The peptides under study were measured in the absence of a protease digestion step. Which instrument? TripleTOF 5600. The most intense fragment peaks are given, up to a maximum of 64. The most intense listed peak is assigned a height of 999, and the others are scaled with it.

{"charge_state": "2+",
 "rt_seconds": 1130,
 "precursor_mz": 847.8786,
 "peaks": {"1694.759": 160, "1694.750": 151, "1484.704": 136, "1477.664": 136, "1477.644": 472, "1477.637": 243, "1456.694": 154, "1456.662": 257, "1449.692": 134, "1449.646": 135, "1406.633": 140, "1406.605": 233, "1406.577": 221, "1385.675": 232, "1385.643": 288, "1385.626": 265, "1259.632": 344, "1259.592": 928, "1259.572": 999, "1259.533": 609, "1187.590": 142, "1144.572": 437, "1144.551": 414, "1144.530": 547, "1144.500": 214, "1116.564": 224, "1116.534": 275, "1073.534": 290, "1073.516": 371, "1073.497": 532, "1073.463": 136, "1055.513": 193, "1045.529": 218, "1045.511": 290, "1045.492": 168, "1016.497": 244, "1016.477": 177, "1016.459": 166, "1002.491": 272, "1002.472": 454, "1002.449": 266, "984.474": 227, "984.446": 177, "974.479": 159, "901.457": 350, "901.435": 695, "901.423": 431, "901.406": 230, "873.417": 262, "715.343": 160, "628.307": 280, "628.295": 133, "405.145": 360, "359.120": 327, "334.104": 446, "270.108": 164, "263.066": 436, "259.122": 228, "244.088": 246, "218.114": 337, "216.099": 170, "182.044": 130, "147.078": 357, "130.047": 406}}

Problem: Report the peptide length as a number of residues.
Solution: The peptide is 15 residues long.

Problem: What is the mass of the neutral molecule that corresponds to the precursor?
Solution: (m/z − 1.00728) × 2 = 1693.743 Da.

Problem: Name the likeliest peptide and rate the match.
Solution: NEDLRSWTAADM(+15.99)AAQ [99%]

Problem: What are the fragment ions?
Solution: y1-NH3 at 130.047 | y1 at 147.078 | a2 at 216.099 | y2 at 218.114 | b2 at 244.088 | internal ADM(+15.99) at 334.104 | b3 at 359.120 | internal AADM(+15.99) at 405.145 | b5 at 628.307 | b6 at 715.343 | a7 at 873.417 | b7 at 901.423 | a8 at 974.479 | b8-H2O at 984.446 | b8 at 1002.472 | a9 at 1045.511 | b9-H2O at 1055.513 | b9 at 1073.497 | a10 at 1116.534 | b10 at 1144.530 | b11 at 1259.572 | b12 at 1406.605 | a13 at 1449.646 | b13 at 1477.637 | parent at 1694.750

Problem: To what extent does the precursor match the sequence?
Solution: From the calculated m/z, 847.8756, an error of +3.6 ppm follows.

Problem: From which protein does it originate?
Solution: HLA class I histocompatibility antigen, A alpha chain (HLA-A, P04439), residues 151 to 165 (other genes whose proteins hold it: 1).